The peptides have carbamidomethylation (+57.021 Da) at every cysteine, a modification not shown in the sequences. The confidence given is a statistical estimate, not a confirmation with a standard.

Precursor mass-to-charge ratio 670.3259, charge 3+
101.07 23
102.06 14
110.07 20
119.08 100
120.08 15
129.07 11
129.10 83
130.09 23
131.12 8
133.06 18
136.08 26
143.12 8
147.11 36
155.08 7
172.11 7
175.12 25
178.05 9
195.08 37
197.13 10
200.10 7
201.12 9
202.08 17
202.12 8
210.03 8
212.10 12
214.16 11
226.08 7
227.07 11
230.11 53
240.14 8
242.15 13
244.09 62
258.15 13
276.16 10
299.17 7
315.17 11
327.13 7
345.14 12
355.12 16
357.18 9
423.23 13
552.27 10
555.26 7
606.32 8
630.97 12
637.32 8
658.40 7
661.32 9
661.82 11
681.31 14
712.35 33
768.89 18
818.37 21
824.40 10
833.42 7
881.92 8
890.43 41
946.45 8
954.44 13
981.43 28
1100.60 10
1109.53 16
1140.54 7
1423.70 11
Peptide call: TQDQISNIKYHEEFEK [0.99]
Modified residues: none; Theoretical neutral mass: 2007.9538 Da; Matched intensity: 64%; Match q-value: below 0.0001; Precursor neutral mass: 2007.956 Da; Residues whose order the peaks leave open: T1-Q2, S6-I8
Peak assignments: 101.07 [Q immonium]; 102.06 [E immonium]; 110.07 [H immonium]; 120.08 [F immonium]; 129.10 [y1-H2O]; 130.09 [y1-NH3]; 136.08 [Y immonium]; 147.11 [y1]; 201.12 [int. IS]; 202.08 [int. SN]; 202.12 [a2]; 212.10 [b2-H2O]; 214.16 [int. QI-CO]; 230.11 [b2]; 242.15 [int. QI]; 244.09 [int. QD]; 258.15 [y2-H2O]; 276.16 [y2]; 315.17 [int. ISN]; 327.13 [b3-H2O]; 345.14 [b3]; 357.18 [int. DQI]; 423.23 [y3]; 552.27 [y4]; 555.26 [y8 2+]; 681.31 [y5]; 712.35 [y11 2+]; 768.89 [y12 2+]; 818.37 [y6]; 824.40 [y13-NH3 2+]; 881.92 [y14-NH3 2+]; 890.43 [y14 2+]; 981.43 [y7]; 1109.53 [y8]; 1423.70 [y11]

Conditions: SILAC-labeled Huh7.5 cells, biotin labeling, streptavidin pull-down of mixed light/heavy lysates, SDS-PAGE and in-gel trypsin digestion; nanoAcquity C18 60 min gradient, Q Exactive DDA top15 HCD. Experimental condition: organism: Homo sapiens; hepatitis C virus; strain: Huh7.5; material: cell lysate streptavidin pull-down; extract: biotinylated proteins, streptavidin enrichment, in-gel trypsin digest. Proteins were digested with trypsin. MS/MS on Q Exactive, fragmentation by HCD.